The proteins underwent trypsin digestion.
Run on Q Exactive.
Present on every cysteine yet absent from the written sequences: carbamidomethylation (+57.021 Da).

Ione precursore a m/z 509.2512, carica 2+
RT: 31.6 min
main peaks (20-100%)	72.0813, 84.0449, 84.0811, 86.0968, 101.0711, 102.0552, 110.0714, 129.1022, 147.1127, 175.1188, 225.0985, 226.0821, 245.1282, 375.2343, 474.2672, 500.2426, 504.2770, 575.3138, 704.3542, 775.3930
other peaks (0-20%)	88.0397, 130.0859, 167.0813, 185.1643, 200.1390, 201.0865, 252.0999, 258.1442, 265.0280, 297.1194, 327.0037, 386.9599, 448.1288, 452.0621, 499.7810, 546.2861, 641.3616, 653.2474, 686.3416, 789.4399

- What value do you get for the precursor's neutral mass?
  1016.488 Da, where the mass equals 2 times (m/z − 1.00728).

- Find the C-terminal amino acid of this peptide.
  R = arginine.

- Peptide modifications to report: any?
  None.

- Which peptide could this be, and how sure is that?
  QNAEAESIR
Est. probability: 99%

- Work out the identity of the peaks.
  175.1188	y1
375.2343	y3
504.2770	y4
575.3138	y5
704.3542	y6
775.3930	y7
686.3416	y6-H2O
225.0985	b2-H2O
226.0821	b2-NH3
297.1194	b3-NH3
101.0711	a1
500.2426	precursor-H2O²⁺
201.0865	AE internal
84.0449	imm(E-H2O)
86.0968	imm(L/I)
102.0552	imm(E)

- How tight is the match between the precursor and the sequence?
  Taking 509.2516 as the calculated m/z, the error equals -0.8 ppm.

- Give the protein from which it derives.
  Capping protein inhibiting regulator of actin dynamics (CRACD, A0A1D5R6L4, Macaca mulatta), residues 745 to 753 (other genes whose proteins hold it: 2).

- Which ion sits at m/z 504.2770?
  You are looking at y4 at m/z 504.2770, which corresponds to the last 4 residues (ESIR), charge 1+.

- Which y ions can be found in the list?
  y1, y3, y4, y5, y6 and y7.